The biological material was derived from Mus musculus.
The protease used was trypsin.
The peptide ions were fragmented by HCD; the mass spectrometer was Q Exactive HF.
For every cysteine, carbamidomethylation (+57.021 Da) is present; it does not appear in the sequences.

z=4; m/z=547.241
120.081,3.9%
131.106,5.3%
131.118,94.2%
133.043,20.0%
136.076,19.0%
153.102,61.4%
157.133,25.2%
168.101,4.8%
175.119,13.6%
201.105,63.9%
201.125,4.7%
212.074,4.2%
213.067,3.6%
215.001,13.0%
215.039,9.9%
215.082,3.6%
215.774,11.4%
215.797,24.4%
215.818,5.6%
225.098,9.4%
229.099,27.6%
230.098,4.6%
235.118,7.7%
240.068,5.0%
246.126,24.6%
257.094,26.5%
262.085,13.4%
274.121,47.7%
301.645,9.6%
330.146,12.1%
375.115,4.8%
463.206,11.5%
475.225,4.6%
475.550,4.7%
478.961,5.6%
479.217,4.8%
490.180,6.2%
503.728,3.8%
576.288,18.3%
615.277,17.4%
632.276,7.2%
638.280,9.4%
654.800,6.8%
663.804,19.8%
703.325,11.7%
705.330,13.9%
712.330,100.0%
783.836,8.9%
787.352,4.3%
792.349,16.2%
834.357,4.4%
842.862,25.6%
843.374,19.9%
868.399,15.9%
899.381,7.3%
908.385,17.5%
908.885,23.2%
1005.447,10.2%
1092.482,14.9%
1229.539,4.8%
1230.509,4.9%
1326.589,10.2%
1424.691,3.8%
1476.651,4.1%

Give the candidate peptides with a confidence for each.
LCPMTCPPHSHYELCQR [99%]

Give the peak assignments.
Imm-C(cam) 133.043
Imm-Y 136.076
y1 175.119
PM-28 internal 201.105
HS internal 225.098
PM internal 229.099
PH internal 235.118
a2 246.126
TC internal 262.085
b2 274.121
PMT internal 330.146
y3 463.206
y11^3+ 475.225
y15^4+ 478.961
CPMT internal 490.180
y4 576.288
y9^2+ 615.277
y15^3+ 638.280
y10-18^2+ 654.800
y10^2+ 663.804
y11-18^2+ 703.325
y5 705.330
y11^2+ 712.330
y12-17^2+ 783.836
y12^2+ 792.349
y13-17^2+ 834.357
y13^2+ 842.862
y6 868.399
y14-18^2+ 899.381
y14^2+ 908.385
y14^2+ M+1 908.885
y7 1005.447
y8 1092.482
y9 1229.539
y10 1326.589